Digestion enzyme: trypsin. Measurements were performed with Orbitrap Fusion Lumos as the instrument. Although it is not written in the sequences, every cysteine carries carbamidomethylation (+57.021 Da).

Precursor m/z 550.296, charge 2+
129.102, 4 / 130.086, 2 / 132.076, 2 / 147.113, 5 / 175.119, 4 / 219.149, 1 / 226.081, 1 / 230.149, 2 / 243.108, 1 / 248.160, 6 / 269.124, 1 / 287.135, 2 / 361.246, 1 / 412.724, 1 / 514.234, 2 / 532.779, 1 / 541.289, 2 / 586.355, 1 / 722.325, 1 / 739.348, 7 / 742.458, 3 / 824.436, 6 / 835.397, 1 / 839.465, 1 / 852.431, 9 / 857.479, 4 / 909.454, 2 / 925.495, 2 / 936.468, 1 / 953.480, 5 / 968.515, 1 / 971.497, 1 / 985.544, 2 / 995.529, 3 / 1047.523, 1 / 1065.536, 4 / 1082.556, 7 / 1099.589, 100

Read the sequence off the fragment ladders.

Converting the precursor at m/z 550.296 (2+) to neutral mass gives 1098.577 Da.

Beginning at water plus a proton (19.018), read the y ions from the C-terminus:
y1 147.113: +128.095 = K
y2 248.160: +101.047 = T
y3 361.246: +113.086 = L/I
y5 586.355: +225.109 = a gap consistent with P + Q
y6 742.458: +156.103 = R
y7 857.479: +115.021 = D
y8 985.544: +128.065 = Q
From the last y ion to the whole peptide (MH+): 114.04 = N

b ladder, starting at 1.007 for a proton, read from the N-terminus:
b2 243.108: +242.101 = a gap consistent with N + Q
b4 514.234: +271.126 = a gap consistent with D + R
b6 739.348: +225.114 = a gap consistent with P + Q
b7 852.431: +113.083 = L/I
b8 953.480: +101.049 = T
Mass difference, last b ion to MH+ minus H2O: 128.09 = K

Putting the steps together: NQDR[gap 225.114]LTK. This is not a full sequence. L is written for L/I.

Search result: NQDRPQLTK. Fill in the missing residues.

- PQ: calculated 225.111, observed 225.114
Whole peptide: calculated 1098.578 Da, measured 1098.577.

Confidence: 99%
Peak identities: {"y1": 147.113, "y2": 248.160, "y3": 361.246, "y5": 586.355, "y6": 742.458, "y7": 857.479, "y8": 985.544, "b2": 243.108, "b4": 514.234, "b6": 739.348, "b7": 852.431, "b8": 953.480, "y1-H2O": 129.102, "y1-NH3": 130.086, "y2-H2O": 230.149, "y7-H2O": 839.465, "y8-NH3": 968.515, "b2-NH3": 226.081, "b6-NH3": 722.325, "b7-NH3": 835.397, "a7": 824.436, "parent-H2O++": 541.289, "parent": 1099.589}